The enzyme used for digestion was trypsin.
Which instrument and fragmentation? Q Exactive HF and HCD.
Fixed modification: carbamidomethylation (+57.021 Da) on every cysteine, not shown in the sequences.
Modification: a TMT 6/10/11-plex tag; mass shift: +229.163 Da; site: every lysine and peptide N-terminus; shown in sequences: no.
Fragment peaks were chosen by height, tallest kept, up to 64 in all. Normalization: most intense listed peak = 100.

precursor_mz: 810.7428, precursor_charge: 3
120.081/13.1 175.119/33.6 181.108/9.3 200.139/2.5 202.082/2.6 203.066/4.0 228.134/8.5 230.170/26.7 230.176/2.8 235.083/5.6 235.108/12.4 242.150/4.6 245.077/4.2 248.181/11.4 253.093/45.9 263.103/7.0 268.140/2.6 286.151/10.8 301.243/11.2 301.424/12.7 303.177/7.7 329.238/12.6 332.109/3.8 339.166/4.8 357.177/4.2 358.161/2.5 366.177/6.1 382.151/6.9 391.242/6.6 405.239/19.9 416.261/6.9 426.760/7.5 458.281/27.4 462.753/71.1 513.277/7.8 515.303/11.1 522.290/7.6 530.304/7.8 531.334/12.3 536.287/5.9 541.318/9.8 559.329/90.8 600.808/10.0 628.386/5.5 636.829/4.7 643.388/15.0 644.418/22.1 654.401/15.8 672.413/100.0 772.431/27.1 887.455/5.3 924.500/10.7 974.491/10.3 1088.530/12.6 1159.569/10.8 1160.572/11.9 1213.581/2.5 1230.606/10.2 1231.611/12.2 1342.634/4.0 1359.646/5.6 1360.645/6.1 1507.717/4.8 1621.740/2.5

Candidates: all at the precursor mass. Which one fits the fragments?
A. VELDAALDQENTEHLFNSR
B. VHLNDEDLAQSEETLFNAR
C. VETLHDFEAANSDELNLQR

C, which is VETLHDFEAANSDELNLQR.

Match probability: 99%
Ion assignments: 120.081 -> immonium F | 175.119 -> y(1)+ | 200.139 -> LN-CO internal | 202.082 -> NS internal | 203.066 -> SD internal | 228.134 -> LN internal | 230.170 -> cleaved tag | 235.108 -> DF-CO internal | 242.150 -> LQ internal | 245.077 -> DE internal | 253.093 -> HD internal | 263.103 -> DF internal | 286.151 -> y(2)-NH3+ | 301.243 -> a(1)+ | 303.177 -> y(2)+ | 329.238 -> b(1)+ | 332.109 -> SDE internal | 339.166 -> ELN-H2O internal | 357.177 -> ELN internal | 358.161 -> DEL internal | 366.177 -> LHD internal | 405.239 -> b(5)++ | 416.261 -> y(3)+ | 458.281 -> b(2)+ | 462.753 -> b(6)++ | 513.277 -> y(4)-NH3+ | 530.304 -> y(4)+ | 531.334 -> a(3)+ | 536.287 -> b(7)++ | 541.318 -> b(3)-H2O+ | 559.329 -> b(3)+ | 600.808 -> b(8)++ | 643.388 -> y(5)+ | 644.418 -> a(4)+ | 654.401 -> b(4)-H2O+ | 672.413 -> b(4)+ | 772.431 -> y(6)+ | 887.455 -> y(7)+ | 924.500 -> b(6)+ | 974.491 -> y(8)+ | 1088.530 -> y(9)+ | 1159.569 -> y(10)+ | 1160.572 -> y(10)+ isotope | 1213.581 -> y(11)-NH3+ | 1230.606 -> y(11)+ | 1231.611 -> y(11)+ isotope | 1342.634 -> y(12)-NH3+ | 1359.646 -> y(12)+ | 1360.645 -> y(12)+ isotope | 1621.740 -> y(14)+